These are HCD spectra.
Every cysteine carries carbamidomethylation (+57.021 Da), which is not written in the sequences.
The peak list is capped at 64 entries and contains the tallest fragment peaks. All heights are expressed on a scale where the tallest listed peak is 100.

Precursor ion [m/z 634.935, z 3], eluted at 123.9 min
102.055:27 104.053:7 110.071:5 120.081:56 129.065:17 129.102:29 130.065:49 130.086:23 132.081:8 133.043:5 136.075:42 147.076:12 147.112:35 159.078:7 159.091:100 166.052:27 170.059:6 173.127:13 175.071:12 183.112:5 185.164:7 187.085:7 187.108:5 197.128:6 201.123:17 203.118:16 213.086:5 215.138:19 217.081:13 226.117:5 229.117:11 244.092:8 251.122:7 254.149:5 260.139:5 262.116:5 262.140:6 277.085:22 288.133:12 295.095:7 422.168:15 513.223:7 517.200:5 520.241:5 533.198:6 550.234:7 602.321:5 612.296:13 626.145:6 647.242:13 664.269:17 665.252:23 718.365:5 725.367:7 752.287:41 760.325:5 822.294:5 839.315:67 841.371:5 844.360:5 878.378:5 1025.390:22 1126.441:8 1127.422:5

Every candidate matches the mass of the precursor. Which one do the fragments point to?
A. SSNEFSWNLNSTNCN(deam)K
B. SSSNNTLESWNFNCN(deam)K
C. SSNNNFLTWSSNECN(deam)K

Choose C, SSNNNFLTWSSNECN(deam)K. b and y ions matched in the spectrum: 4 for A, 4 for B and 11 for C.

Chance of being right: 99%
Fragment assignments: 147.11 [y1] | 262.14 [y2] | 422.17 [y3] | 665.25 [y5] | 752.29 [y6] | 839.32 [y7] | 1025.39 [y8] | 1126.44 [y9] | 175.07 [b2] | 517.20 [b5] | 664.27 [b6] | 129.10 [y1-H2O] | 130.09 [y1-NH3] | 533.20 [y4-H2O] | 822.29 [y7-NH3] | 647.24 [b6-NH3] | 760.33 [b7-NH3] | 147.08 [a2] | 197.13 [internal-LT-H2O] | 215.14 [internal-LT] | 244.09 [internal-NE] | 260.14 [internal-TW-CO] | 262.12 [internal-NF] | 288.13 [internal-TW] | 102.06 [Imm-E] | 120.08 [Imm-F] | 133.04 [Imm-C(cam)] | 159.09 [Imm-W]